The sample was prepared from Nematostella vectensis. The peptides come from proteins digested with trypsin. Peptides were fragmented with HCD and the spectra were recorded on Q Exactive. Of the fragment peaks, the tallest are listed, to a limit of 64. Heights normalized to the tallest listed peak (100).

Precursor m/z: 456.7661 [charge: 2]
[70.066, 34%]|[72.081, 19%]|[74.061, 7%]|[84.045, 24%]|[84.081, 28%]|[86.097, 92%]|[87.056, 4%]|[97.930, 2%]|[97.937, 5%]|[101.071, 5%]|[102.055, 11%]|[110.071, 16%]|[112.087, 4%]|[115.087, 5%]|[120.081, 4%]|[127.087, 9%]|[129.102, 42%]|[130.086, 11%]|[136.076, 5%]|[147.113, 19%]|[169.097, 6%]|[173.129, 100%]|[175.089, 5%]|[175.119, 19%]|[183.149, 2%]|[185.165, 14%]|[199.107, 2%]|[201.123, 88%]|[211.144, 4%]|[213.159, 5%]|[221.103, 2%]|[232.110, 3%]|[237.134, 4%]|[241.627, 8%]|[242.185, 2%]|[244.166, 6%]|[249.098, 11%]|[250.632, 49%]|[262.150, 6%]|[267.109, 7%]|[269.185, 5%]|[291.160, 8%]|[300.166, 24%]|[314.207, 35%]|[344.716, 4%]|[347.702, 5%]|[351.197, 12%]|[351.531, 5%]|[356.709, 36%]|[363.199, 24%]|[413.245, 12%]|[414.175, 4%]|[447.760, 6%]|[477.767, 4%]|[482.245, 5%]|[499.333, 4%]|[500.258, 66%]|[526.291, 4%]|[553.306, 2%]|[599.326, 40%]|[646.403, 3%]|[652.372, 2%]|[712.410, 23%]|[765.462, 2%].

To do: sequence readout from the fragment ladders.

The precursor m/z of 456.7661 at charge 2+ translates to a neutral mass of 911.518 Da.

y ions, from the C-terminus, starting at water plus a proton (19.018):
y1 175.119: +156.101 = R
y2 262.150: +87.031 = S
y3 363.199: +101.049 = T
y4 500.258: +137.059 = H
y5 599.326: +99.068 = V
y6 712.410: +113.084 = L/I
From the end of the y ladder to the whole peptide (MH+): 200.11 = a gap, perhaps L/I + S, or T + V

The b ladder begins at 1.007 (a proton) and is read from the N-terminus:
b2 201.123: +200.116 = a gap, perhaps L/I + S, or T + V
b3 314.207: +113.084 = L/I

Together the steps give [gap 200.116]LVHTSR, with each open stretch written as its mass. I and L are not distinguished.

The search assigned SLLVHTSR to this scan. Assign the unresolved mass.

The gap of 200.116 is SL, calculated 200.116.
The peptide's calculated mass is 911.519 Da.

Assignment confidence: 99%
What each peak is: 173.129 a(2); 86.097 L/I immonium; 201.123 b(2); 500.258 y(4); 250.632 y(4)++; 599.326 y(5); 356.709 y(6)++; 314.207 b(3); 300.166 y(5)++; 363.199 y(3); 712.410 y(6); 175.119 y(1); 72.081 V immonium; 110.071 H immonium; 185.165 internal LV-CO; 241.627 y(4)-H2O++; 291.160 y(5)-H2O++; 74.061 T immonium; 447.760 prec-H2O++; 262.150 y(2); 347.702 y(6)-H2O++; 213.159 internal LV; 482.245 y(4)-H2O; 237.134 internal VH; 112.087 R-NH3 immonium